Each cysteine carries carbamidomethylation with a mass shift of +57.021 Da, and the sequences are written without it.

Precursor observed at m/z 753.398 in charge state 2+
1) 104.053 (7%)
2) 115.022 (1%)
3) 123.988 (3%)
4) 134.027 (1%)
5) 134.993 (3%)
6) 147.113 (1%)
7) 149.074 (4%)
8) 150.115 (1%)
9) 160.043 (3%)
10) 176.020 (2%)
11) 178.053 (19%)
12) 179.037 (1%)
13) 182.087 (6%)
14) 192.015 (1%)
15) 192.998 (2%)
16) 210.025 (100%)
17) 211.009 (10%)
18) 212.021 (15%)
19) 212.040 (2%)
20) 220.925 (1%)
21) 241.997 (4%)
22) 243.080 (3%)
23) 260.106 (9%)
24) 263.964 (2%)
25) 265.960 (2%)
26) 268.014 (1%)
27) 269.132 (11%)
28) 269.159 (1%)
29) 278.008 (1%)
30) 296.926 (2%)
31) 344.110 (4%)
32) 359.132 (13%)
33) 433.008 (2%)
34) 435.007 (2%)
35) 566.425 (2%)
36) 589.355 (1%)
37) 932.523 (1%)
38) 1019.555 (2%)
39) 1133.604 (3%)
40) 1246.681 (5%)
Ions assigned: 260.106 (b2); 104.053 (M immonium); 1246.681 (y11); 1133.604 (y10); 243.080 (b2-17); 1019.555 (y9); 147.113 (y1); 932.523 (y8); 589.355 (y5)
Top candidate: MQLNSTEISELIK [90%]
Monoisotopic mass: 1504.7807 Da
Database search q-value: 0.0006
Source protein: ATP synthase subunit alpha (atpA, P0ABB2)
Location: 1-13
Precursor neutral mass: 1504.781 Da
Residues the ladder does not order: M1-Q2, T6-I8, S9-I12

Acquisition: The sample material stems from Escherichia coli. The protease here was trypsin. Instrument of acquisition: Q Exactive.